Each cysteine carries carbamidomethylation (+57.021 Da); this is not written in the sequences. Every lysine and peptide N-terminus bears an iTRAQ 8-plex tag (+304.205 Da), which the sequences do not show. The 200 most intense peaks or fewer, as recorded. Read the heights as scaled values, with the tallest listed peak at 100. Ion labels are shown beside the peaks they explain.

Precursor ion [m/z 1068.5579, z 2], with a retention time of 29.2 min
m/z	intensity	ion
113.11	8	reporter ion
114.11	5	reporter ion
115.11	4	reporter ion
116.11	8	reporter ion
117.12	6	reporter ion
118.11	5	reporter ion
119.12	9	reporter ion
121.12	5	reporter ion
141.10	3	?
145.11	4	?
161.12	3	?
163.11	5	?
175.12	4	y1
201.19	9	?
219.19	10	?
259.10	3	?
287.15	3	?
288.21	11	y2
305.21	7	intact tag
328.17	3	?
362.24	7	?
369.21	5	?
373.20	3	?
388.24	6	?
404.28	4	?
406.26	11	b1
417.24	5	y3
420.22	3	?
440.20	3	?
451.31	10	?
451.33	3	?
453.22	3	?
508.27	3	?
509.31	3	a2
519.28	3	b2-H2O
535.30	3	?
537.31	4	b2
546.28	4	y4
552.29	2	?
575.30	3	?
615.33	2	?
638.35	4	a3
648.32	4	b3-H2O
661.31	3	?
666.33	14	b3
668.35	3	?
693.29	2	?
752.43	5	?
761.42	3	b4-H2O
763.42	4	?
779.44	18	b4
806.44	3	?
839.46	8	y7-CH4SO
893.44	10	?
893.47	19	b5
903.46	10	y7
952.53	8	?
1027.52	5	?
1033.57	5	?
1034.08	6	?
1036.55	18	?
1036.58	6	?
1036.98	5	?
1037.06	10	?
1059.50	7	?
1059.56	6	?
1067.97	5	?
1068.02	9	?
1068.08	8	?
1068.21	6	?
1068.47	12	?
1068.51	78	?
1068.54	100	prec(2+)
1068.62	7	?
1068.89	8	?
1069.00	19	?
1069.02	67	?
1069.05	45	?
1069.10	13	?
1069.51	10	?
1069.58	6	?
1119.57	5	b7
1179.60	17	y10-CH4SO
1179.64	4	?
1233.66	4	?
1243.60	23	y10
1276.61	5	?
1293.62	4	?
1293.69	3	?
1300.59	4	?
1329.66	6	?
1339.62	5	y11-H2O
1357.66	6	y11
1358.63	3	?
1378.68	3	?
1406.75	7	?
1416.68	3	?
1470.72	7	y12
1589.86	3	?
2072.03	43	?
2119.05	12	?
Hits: {"TMEINPENPIM(+15.99)EELR": "near certain"}
Modifications: oxidation on M11 | Chemical formula: C83[13C]7H150N23[15N]O31S2 | Monoisotopic mass: 2135.0545 Da | Mass error: +21.9 ppm | Share of listed intensity explained: 36% | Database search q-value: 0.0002 | Neutral mass: 2135.101 Da | Residues whose order the peaks leave open: P6-E7, P9-M11

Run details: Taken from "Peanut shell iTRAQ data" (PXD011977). Derived from Arachis hypogaea. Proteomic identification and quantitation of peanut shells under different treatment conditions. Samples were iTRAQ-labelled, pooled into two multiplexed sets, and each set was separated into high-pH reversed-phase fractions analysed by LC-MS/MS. Recorded for this sample: run type: fraction series; material: shell; extract: high-pH reversed-phase peptide fraction; itraq channels: mixed treatment conditions. Digestion was done with trypsin. These spectra were measured on TripleTOF 5600.